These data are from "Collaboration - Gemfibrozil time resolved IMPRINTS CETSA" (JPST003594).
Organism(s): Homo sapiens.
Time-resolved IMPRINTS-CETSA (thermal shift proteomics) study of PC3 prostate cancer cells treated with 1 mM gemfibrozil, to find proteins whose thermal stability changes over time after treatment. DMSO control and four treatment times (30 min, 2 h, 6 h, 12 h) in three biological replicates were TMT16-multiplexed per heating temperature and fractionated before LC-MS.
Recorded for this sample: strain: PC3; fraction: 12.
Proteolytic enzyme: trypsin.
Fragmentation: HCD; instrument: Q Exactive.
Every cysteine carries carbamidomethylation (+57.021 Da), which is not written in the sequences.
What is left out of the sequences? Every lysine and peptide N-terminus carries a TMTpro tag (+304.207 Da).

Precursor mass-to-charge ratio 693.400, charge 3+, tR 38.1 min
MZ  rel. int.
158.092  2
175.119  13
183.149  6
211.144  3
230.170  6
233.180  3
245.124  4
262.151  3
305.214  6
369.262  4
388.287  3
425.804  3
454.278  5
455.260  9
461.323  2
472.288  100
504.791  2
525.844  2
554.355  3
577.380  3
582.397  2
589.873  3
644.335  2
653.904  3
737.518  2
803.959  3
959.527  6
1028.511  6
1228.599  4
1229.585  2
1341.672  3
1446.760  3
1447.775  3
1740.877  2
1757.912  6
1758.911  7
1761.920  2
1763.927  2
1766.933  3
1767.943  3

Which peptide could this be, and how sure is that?
1) KIAEGAQQGDPLSR (99%)

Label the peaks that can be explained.
y1 at 175.119 | y2 at 262.151 | y4 at 472.288 | y6 at 644.335 | y10 at 1028.511 | y12 at 1228.599 | y13 at 1341.672 | b1 at 737.518 | b1 2+ at 369.262 | b2 2+ at 425.804 | b3 2+ at 461.323 | b4 2+ at 525.844 | b5 2+ at 554.355 | b6 2+ at 589.873 | b7 2+ at 653.904 | b10 2+ at 803.959 | y1-NH3 at 158.092 | y2-NH3 at 245.124 | y4-H2O at 454.278 | y4-NH3 at 455.260 | int PL-CO at 183.149 | int PL at 211.144 | tag ion at 305.214

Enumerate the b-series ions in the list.
b1, b2, b3, b4, b5, b6, b7 and b10.

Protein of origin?
N-acetyl-D-glucosamine kinase (NAGK, Q9UJ70), residues 219 to 232.

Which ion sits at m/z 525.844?
m/z 525.844 is identified as b4 2+, representing the first 4 residues (KIAE), charge 2+.